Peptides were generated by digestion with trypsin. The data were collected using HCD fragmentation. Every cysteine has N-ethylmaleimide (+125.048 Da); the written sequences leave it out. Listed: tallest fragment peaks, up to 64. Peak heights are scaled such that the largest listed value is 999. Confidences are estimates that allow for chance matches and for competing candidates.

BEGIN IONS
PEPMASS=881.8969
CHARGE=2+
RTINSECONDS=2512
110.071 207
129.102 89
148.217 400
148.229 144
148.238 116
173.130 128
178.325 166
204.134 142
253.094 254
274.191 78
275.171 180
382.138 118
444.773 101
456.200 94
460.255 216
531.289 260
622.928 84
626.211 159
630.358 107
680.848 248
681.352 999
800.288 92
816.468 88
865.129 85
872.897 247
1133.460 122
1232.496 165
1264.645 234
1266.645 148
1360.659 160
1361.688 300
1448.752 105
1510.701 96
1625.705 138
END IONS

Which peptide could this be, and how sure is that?
HDEDESSFSVVAGGAAGK - 0.99

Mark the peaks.
ion	m/z
imm H	110.071
y1-18	129.102
y2	204.134
b2	253.094
y3	275.171
b3	382.138
y6	460.255
y7	531.289
b5	626.211
y8	630.358
y10	816.468
precursor-18^2	872.897
b10	1133.460
b11	1232.496
y14	1266.645
y16	1510.701
y17	1625.705